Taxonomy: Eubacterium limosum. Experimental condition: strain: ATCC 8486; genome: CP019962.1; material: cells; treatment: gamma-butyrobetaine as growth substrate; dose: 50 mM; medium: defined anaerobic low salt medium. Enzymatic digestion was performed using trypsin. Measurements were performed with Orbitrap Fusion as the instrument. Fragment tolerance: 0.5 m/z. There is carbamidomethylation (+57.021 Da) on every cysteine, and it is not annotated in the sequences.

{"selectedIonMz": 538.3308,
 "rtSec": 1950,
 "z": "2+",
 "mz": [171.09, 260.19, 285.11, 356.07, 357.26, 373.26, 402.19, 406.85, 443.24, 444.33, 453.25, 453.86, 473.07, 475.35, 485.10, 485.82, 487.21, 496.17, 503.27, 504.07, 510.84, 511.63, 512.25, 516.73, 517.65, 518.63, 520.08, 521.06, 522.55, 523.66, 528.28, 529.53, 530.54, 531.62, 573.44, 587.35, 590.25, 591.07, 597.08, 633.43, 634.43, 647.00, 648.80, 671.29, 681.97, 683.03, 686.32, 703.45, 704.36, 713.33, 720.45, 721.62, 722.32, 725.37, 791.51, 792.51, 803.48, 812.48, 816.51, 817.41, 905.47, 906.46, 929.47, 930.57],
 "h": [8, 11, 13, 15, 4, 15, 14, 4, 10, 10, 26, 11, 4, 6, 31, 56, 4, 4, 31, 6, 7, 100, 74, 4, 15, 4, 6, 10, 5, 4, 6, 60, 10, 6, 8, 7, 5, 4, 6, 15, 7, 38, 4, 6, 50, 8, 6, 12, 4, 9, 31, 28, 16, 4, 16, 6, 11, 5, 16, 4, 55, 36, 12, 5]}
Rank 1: GINASFIILK (prob. 0.50); or GINASFILLK (prob. 0.50)
The sequence fits with Ile and with Leu.
Observed mass: 1074.647 Da
Explained peaks for the first candidate: 171.09 b2 | 260.19 y2 | 285.11 b3 | 356.07 b4 | 357.26 b4 isotope | 373.26 y3 | 443.24 b5 | 444.33 y8-H2O(2+) | 453.25 y8(2+) | 529.53 p-H2O(2+) | 590.25 b6 | 633.43 y5 | 634.43 y5 isotope | 686.32 b7-NH3 | 703.45 b7 or y6-NH3 | 720.45 y6 | 791.51 y7 | 792.51 y7 isotope | 816.51 b8 | 817.41 b8 isotope | 905.47 y8 | 906.46 y8 isotope | 929.47 b9 | 930.57 b9 isotope